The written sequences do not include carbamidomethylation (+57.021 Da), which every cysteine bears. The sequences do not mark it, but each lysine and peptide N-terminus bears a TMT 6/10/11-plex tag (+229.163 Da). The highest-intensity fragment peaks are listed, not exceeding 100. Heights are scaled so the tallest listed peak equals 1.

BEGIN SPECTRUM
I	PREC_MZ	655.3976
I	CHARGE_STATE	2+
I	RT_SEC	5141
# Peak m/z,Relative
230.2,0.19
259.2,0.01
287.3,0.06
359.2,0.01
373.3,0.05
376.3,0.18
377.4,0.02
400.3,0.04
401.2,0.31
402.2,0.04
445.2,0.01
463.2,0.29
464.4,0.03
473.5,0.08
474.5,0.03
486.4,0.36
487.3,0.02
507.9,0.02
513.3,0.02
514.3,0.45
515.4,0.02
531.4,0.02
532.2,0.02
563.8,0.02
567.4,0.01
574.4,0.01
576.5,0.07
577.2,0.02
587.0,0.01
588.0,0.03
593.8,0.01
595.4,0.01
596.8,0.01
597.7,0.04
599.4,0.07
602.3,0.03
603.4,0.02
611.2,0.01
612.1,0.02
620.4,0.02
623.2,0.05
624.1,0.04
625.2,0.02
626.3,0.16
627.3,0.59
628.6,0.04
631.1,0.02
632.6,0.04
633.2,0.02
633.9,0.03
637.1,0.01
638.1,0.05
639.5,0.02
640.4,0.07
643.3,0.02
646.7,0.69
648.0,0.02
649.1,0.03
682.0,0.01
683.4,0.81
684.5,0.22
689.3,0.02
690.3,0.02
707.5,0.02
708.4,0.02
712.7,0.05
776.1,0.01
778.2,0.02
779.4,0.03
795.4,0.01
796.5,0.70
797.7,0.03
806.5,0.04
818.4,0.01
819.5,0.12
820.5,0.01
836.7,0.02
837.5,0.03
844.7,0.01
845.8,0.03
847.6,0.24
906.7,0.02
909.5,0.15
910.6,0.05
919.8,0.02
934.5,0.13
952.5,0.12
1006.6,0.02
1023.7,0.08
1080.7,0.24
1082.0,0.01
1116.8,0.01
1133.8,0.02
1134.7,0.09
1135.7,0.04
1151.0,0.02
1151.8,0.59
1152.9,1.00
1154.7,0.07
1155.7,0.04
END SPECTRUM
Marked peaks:
376.3: y1
463.2: y2
626.3: y3
683.4: y4
796.5: y5
909.5: y6
1023.7: y7
287.3: b1
401.2: b2
514.3: b3
627.3: b4
847.6: b6
934.5: b7
779.4: y5-17
1006.6: y7-17
373.3: a2
486.4: a3
599.4: a4
819.5: a6
646.7: p-18^2+
377.4: y1 13C
402.2: b2 13C
515.4: b3 13C
684.5: y4 13C
910.6: y6 13C
Hits:
1) GNILGYSK - 99%
Modifications: only the fixed ones
Formula: C54[13C]8H102N12[15N]2O16
Theoretical neutral mass: 1308.7807 Da
Precursor error: -0.1 ppm
Cleavages seen: 7 of 7
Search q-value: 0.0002
Protein match: Membrane carrier 1 (PAPYR_10343, B0F463)
Order taken from the database: none

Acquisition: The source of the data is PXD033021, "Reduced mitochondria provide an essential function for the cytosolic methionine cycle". Sample species: Paratrimastix pyriformis. Peptides were generated by digestion with trypsin. Acquisition details: instrument Orbitrap Fusion, fragmentation CID. Fragment m/z values are accurate only to about 0.5.